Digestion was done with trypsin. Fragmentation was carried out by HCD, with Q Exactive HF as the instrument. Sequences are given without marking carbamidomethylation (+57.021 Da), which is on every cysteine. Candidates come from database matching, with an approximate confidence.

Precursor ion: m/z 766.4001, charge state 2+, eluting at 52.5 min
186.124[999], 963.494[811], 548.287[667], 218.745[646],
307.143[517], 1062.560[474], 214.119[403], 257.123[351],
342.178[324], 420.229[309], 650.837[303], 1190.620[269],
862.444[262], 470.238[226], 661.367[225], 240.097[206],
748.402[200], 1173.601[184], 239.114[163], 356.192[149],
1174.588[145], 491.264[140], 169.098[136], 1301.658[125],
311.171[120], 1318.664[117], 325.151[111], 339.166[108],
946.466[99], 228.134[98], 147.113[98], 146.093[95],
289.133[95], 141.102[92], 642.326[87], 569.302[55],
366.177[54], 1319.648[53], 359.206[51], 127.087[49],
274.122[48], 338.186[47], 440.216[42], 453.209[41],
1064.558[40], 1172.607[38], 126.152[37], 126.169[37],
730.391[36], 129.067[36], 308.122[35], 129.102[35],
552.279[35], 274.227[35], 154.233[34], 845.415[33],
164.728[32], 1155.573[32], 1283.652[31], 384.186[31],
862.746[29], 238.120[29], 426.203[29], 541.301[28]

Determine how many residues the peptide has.
Residue count: 14.

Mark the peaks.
[(147.113, "y1 +K"), (307.143, "y2 +C"), (420.229, "y3 +L"), (491.264, "y4 +A"), (548.287, "y5 +G"), (661.367, "y6 +I"), (748.402, "y7 +S"), (862.444, "y8 +N"), (963.494, "y9 +T"), (1062.560, "y10 +V"), (1190.620, "y11 +Q"), (214.119, "b2 +NV"), (342.178, "b3 +Q"), (470.238, "b4 +Q"), (569.302, "b5 +V"), (129.102, "y1-H2O"), (289.133, "y2-H2O"), (730.391, "y7-H2O"), (845.415, "y8-NH3"), (946.466, "y9-NH3"), (1172.607, "y11-H2O"), (1173.601, "y11-NH3"), (1301.658, "y12-NH3"), (650.837, "y12-H2O²⁺"), (325.151, "b3-NH3"), (453.209, "b4-NH3"), (552.279, "b5-NH3"), (186.124, "a2"), (129.067, "internal GA"), (228.134, "internal VQ"), (257.123, "internal QQ"), (274.122, "internal LC"), (356.192, "internal VQQ")]

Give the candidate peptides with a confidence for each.
NVQQVTNSIGALCK (0.99)

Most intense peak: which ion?
Identity of m/z 186.124: a2 - the first 2 residues (NV), charge 1+, minus CO.

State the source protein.
Myosin heavy chain, muscle (Mhc, P05661), residues 415 to 428; the same sequence is also encoded elsewhere (other genes: 2).

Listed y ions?
y1, y2, y3, y4, y5, y6, y7, y8, y9, y10 and y11.